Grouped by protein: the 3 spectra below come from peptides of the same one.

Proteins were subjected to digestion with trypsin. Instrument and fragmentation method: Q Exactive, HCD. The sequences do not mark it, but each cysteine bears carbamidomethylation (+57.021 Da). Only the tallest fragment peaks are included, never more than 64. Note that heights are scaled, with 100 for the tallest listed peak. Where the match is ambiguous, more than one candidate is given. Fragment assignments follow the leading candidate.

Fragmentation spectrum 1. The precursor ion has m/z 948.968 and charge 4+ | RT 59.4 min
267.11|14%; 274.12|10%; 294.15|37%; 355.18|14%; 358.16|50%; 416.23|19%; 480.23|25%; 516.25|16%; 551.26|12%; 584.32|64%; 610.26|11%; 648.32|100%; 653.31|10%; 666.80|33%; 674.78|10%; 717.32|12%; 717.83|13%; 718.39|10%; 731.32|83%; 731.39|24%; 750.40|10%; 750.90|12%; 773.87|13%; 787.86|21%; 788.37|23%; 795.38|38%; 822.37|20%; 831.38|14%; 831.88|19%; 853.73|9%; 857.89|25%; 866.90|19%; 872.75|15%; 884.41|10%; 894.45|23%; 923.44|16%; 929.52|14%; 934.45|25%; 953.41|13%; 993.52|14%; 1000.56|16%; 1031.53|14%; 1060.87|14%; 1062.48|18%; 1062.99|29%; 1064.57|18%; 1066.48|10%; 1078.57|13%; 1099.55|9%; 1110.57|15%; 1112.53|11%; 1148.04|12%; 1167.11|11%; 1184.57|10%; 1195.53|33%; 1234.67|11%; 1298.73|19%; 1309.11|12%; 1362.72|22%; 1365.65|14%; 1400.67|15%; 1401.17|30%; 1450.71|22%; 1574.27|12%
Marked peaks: 267.11 -> internal EH, 294.15 -> y2, 355.18 -> internal PAW, 358.16 -> b3, 416.23 -> y3-CH4SO, 480.23 -> y3, 551.26 -> y4, 584.32 -> y5-CH4SO, 648.32 -> y5, 666.80 -> b11++, 731.32 -> b12++, 731.39 -> y6-CH4SO, 750.40 -> y14++, 750.90 -> y14++ iso1, 787.86 -> b13++, 788.37 -> b13++ iso1, 795.38 -> y6, 822.37 -> b14-H2O++, 831.38 -> b14++, 831.88 -> b14++ iso1, 853.73 -> b23+++, 857.89 -> b15-H2O++, 866.90 -> b15++, 872.75 -> b24+++, 894.45 -> y7, 923.44 -> b16++, 929.52 -> y8-CH4SO, 953.41 -> b8, 993.52 -> y8, 1000.56 -> y9-CH4SO, 1062.48 -> b18++, 1062.99 -> b18++ iso1, 1064.57 -> y9, 1195.53 -> b10, 1234.67 -> y11, 1298.73 -> y13-CH4SO, 1362.72 -> y13, 1400.67 -> b26++, 1401.17 -> b26++ iso1
Proposed peptide: IEDWASHNIEHEISAIYDVAHGAGLAVVFPAWM[Oxidation]K, probability 0.99

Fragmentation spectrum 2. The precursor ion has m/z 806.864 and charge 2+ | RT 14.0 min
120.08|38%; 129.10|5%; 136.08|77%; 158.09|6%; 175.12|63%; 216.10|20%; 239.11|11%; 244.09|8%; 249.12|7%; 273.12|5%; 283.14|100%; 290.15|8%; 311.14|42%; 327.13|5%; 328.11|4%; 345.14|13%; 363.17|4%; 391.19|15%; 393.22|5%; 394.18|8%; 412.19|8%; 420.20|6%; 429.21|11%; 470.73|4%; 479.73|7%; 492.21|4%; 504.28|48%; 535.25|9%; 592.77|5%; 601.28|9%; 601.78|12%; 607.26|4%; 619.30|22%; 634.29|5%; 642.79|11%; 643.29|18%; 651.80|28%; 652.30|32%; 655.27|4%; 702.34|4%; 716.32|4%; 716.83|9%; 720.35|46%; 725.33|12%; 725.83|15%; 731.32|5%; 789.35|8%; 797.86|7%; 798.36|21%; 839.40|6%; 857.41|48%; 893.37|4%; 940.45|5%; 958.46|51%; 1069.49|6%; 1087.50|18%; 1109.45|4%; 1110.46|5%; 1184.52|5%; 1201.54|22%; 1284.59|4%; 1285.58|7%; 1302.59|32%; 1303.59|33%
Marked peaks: 120.08 -> immonium F, 136.08 -> immonium Y, 158.09 -> y1-NH3, 175.12 -> y1, 216.10 -> internal TN, 239.11 -> internal TH, 244.09 -> internal NE, 249.12 -> internal FT, 273.12 -> y2-NH3, 283.14 -> a2, 290.15 -> y2, 311.14 -> b2, 327.13 -> internal TNE-H2O, 345.14 -> internal TNE, 363.17 -> internal FTN, 391.19 -> y3, 394.18 -> b3-H2O, 412.19 -> b3, 420.20 -> y7-H2O++, 429.21 -> y7++, 470.73 -> y8-H2O++, 479.73 -> y8++, 492.21 -> internal FTNE, 504.28 -> y4, 535.25 -> y9-H2O++, 592.77 -> y10-NH3++, 601.28 -> y10++, 601.78 -> y10++ iso1, 619.30 -> y5, 642.79 -> y11-H2O++, 643.29 -> y11-H2O++ iso1, 651.80 -> y11++, 652.30 -> y11++ iso1, 655.27 -> b5, 702.34 -> y6-H2O, 716.32 -> y12-H2O++, 716.83 -> y12-NH3++, 720.35 -> y6, 725.33 -> y12++, 725.83 -> y12++ iso1, 797.86 -> precursor-H2O++, 839.40 -> y7-H2O, 857.41 -> y7, 893.37 -> b7, 940.45 -> y8-H2O, 958.46 -> y8, 1069.49 -> y9-H2O, 1087.50 -> y9, 1109.45 -> b9, 1110.46 -> b9 iso1, 1184.52 -> y10-NH3, 1201.54 -> y10, 1284.59 -> y11-H2O, 1302.59 -> y11, 1303.59 -> y11 iso1
Proposed peptide: YFTNETHTDLTDR, probability 0.99

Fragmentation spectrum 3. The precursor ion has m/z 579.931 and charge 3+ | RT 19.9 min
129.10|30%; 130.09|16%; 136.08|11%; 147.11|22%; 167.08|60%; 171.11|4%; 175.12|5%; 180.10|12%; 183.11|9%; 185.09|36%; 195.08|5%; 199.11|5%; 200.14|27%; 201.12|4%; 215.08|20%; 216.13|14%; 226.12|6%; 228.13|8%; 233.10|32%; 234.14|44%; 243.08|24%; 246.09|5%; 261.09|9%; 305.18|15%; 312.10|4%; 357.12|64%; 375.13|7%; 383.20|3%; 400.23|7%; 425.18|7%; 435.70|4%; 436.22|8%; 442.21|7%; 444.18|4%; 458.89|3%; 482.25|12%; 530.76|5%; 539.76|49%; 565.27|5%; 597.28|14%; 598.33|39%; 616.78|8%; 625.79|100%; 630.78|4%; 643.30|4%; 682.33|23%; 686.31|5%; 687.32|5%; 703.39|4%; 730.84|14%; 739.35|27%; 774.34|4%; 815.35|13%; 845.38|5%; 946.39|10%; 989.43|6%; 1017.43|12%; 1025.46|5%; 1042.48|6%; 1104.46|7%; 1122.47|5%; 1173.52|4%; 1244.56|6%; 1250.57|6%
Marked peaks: 129.10 -> y1-H2O, 130.09 -> y1-NH3, 147.11 -> y1, 171.11 -> internal IG, 200.14 -> internal NI-CO, 216.13 -> y2-H2O, 228.13 -> internal NI, 233.10 -> a2, 234.14 -> y2, 243.08 -> b2-H2O, 246.09 -> internal MN, 261.09 -> b2, 305.18 -> y3, 357.12 -> b3-H2O, 375.13 -> b3, 436.22 -> y4, 444.18 -> internal GDDR, 482.25 -> y8++, 530.76 -> y9-H2O++, 539.76 -> y9++, 565.27 -> y5, 597.28 -> y10++, 616.78 -> y11-H2O++, 625.79 -> y11++, 682.33 -> y12++, 730.84 -> y13-NH3++, 739.35 -> y13++, 1173.52 -> b10, 1250.57 -> y11
Proposed peptide: EMNIGDDRLEEMASK, probability 0.99

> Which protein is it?
Iron-containing alcohol dehydrogenase (Cthe_0101, A3DBL3, Acetivibrio thermocellus).

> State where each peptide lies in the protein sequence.
YFTNETHTDLTDR (203-215), IEDWASHNIEHEISAIYDVAHGAGLAVVFPAWMK (261-294), EMNIGDDRLEEMASK (347-361).

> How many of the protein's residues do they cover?
The covered part amounts to 62 of 389 residues (16%).